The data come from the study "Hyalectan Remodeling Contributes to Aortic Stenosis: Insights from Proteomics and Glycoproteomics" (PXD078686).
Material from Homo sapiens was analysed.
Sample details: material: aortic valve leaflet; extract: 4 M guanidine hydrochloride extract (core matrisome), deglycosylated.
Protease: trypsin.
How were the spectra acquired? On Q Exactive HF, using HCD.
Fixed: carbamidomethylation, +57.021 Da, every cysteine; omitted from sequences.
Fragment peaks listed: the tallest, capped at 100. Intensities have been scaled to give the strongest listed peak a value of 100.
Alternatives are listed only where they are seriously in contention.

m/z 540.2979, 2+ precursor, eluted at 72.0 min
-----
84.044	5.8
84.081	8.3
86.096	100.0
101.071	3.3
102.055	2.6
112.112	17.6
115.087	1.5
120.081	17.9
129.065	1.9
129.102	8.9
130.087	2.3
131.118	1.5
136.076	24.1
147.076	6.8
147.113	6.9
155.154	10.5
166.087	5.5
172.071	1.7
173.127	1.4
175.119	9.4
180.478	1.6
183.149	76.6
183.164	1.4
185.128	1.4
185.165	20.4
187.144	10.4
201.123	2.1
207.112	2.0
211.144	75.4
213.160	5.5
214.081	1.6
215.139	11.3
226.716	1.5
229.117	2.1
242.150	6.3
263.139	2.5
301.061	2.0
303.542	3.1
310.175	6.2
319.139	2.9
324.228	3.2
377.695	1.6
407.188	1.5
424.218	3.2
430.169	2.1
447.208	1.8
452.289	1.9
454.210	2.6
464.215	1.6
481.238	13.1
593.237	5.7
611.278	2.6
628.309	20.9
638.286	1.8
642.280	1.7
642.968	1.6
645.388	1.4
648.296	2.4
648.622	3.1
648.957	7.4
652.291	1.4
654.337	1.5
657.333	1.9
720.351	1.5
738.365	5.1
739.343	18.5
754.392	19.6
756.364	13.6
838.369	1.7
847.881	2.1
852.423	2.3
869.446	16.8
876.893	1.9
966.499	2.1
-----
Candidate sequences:
#1 [Delta:H(2)C(2)]-LAIQFGNYK - favoured
Fragment assignments: 84.044: imm(Q-NH3) | 84.081: imm(K-NH3) | 86.096: imm(L/I) | 101.071: imm(Q) | 112.112: a1 | 120.081: imm(F) | 129.102: y1-H2O | 130.087: y1-NH3 | 136.076: imm(Y) | 147.113: y1 | 172.071: int(GN) | 183.149: a2 | 185.128: int(AI) | 211.144: b2 | 242.150: int(IQ) | 310.175: y2 | 319.139: int(FGN) | 324.228: b3 | 407.188: y3-NH3 | 424.218: y3 | 452.289: b4 | 464.215: y4-NH3 | 481.238: y4 | 611.278: y5-NH3 | 628.309: y5 | 739.343: y6-NH3 | 756.364: y6 | 852.423: y7-NH3 | 869.446: y7